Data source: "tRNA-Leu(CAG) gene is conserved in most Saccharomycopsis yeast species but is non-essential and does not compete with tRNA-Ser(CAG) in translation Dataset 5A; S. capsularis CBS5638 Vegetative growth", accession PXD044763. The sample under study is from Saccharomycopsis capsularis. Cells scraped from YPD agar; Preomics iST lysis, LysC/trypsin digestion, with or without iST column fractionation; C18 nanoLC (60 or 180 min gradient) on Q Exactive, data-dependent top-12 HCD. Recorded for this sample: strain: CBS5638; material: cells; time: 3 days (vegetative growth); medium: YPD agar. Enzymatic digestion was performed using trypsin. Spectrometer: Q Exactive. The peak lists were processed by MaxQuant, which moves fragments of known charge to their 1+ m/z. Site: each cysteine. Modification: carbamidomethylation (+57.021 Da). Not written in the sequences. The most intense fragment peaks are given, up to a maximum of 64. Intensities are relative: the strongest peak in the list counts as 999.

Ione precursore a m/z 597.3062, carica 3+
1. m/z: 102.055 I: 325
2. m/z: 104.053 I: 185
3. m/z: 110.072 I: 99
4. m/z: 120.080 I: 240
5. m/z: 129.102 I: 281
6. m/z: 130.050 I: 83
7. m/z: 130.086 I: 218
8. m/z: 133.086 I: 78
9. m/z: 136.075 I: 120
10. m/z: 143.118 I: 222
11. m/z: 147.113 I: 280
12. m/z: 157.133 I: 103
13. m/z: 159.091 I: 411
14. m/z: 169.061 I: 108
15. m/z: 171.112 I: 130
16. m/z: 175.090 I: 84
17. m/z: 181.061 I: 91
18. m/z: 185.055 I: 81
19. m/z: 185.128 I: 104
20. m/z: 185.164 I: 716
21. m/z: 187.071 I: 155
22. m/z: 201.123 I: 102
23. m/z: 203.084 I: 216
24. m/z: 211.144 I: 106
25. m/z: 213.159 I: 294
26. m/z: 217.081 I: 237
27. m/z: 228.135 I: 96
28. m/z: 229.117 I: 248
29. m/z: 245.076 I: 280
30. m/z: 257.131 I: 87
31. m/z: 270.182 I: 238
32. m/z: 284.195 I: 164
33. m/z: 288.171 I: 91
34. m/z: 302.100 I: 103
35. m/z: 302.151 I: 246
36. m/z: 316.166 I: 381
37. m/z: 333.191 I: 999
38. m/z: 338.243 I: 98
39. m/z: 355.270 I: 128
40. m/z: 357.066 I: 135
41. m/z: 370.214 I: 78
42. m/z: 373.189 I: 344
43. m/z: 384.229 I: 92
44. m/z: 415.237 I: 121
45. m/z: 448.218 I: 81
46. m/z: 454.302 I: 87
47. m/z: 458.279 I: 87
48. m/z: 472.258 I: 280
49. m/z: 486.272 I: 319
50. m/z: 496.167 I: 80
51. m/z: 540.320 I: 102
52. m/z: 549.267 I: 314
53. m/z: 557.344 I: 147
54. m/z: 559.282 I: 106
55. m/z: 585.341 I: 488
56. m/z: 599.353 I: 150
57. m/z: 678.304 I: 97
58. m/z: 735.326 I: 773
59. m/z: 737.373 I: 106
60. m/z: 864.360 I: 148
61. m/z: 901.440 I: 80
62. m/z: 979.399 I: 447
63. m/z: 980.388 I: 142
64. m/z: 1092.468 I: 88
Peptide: VLGIMALLDEGETDWK
Assignment confidence: 0.99
PTMs: none | Molecular formula: C80H128N18O26S | Precursor error: -0.0 ppm | Residues the ladder does not order: V1-L2, I4-A6
Fragment ions: imm(E) = 102.055; imm(M) = 104.053; y1-H2O = 129.102; y1-NH3 = 130.086; internal LG-CO = 143.118; y1 = 147.113; internal AL-CO = 157.133; imm(W) = 159.091; internal EG-H2O = 169.061; internal LG = 171.112; internal MA-CO = 175.090; internal AL = 185.128; a2 = 185.164; internal EG = 187.071; internal LD-CO = 201.123; internal MA = 203.084; b2 = 213.159; internal TD = 217.081; internal LD = 229.117; internal DE = 245.076; b3 = 270.182; internal LGI = 284.195; internal DEG = 302.100; internal GIM = 302.151; y2-NH3 = 316.166; y2 = 333.191; internal GIMA = 373.189; internal LGIM = 415.237; y3 = 448.218; y4 = 549.267; a6 = 557.344; b6 = 585.341; y5 = 678.304; y6 = 735.326; y7 = 864.360; y8 = 979.399; y9 = 1092.468